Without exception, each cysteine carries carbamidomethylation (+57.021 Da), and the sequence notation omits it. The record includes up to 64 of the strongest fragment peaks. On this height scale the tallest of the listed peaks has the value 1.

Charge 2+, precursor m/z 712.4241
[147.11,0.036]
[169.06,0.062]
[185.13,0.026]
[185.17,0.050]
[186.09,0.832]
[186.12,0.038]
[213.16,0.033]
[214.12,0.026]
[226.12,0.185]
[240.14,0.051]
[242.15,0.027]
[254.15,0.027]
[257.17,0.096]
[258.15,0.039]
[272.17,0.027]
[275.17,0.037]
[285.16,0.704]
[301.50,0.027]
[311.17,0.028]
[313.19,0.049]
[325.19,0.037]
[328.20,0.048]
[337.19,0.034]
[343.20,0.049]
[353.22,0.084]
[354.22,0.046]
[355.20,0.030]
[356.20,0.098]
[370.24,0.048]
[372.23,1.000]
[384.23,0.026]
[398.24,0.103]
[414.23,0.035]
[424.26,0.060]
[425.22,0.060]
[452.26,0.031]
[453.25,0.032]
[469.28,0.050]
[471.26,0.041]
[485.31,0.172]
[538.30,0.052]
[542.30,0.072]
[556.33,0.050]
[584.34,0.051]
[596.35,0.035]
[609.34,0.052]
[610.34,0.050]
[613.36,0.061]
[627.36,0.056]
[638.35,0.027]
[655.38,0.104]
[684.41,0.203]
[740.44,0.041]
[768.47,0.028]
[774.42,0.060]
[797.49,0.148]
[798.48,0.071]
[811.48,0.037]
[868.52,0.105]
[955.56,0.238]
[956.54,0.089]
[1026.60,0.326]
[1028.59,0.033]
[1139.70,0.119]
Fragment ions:
y1	147.11
b2-17	169.06
internal IA	185.13
internal VI-28	185.17
b2	186.09
internal VI	213.16
internal NV	214.12
internal PQ	226.12
internal QI	242.15
y2-17	258.15
y2	275.17
b3	285.16
internal LAQ	313.19
internal IASA	343.20
y3-18	354.22
y3-17	355.20
y3	372.23
b4	398.24
b5-17	452.26
b5	469.28
y4	485.31
b6-18	538.30
y5-17	596.35
b7-18	609.34
y5	613.36
y6	684.41
b8	740.44
y7	797.49
b9	811.48
y8	868.52
y9	955.56
y10	1026.60
y11	1139.70
Assignment: ANVIASALAQIPQK
Confidence: secure
Modifications: none | Elemental formula: C63H110N18O19 | Monoisotopic mass: 1422.8195 Da | Bond coverage: 12 of 13 | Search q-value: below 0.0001 | Protein match: UDP-glucuronosyltransferase 2B7 (UGT2B7, P16662) | Species: Homo sapiens | Stretches of unproven order: A1-N2

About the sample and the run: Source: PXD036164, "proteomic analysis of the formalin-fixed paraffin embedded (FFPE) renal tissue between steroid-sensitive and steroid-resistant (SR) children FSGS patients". The sample is from Homo sapiens. Sample details: material: kidney biopsy, formalin-fixed paraffin-embedded; clinical group: focal segmental glomerulosclerosis (children). Digested with trypsin. Spectra were recorded on Q Exactive HF using HCD fragmentation.